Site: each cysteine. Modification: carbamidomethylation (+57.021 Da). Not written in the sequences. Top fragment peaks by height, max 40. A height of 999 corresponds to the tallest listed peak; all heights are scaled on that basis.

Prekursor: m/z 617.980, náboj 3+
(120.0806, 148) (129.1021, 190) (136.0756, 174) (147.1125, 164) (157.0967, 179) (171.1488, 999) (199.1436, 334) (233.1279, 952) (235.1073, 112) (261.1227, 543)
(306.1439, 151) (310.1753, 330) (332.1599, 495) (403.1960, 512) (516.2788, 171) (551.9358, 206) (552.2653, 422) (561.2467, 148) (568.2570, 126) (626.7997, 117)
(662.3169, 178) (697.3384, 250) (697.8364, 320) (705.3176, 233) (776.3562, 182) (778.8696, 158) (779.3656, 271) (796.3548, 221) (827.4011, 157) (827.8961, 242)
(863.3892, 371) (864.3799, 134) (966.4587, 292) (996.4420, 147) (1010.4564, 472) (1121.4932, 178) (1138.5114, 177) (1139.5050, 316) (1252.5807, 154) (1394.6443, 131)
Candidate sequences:
1. VVPYAAIQFSAHEEYK (almost certain, 99%)
Mods: none | Chemical formula: C87H126N20O25 | Observed mass: 1850.918 Da | Order taken from the database: A5-I7
Fragment annotation:
ion	m/z
immonium F	120.08
y1-H2O	129.10
immonium Y	136.08
y1	147.11
a2	171.15
b2	199.14
int PY-CO	233.13
int YA	235.11
int PY	261.12
int YAA	306.14
y2	310.18
int PYA	332.16
int PYAA	403.20
int PYAAI	516.28
y14 3+	551.94
y9-NH3 2+	561.25
y4	568.26
y12 2+	697.34
y12 2+ isotope	697.84
y5	705.32
y6	776.36
y13 2+	778.87
y13 2+ isotope	779.37
y14 2+	827.40
y14 2+ isotope	827.90
y7	863.39
y8	1010.46
y9-NH3	1121.49
y9	1138.51

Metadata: Sample conditions: run type: standard. For these spectra the fragmentation method was HCD. The peptides are synthetic standards.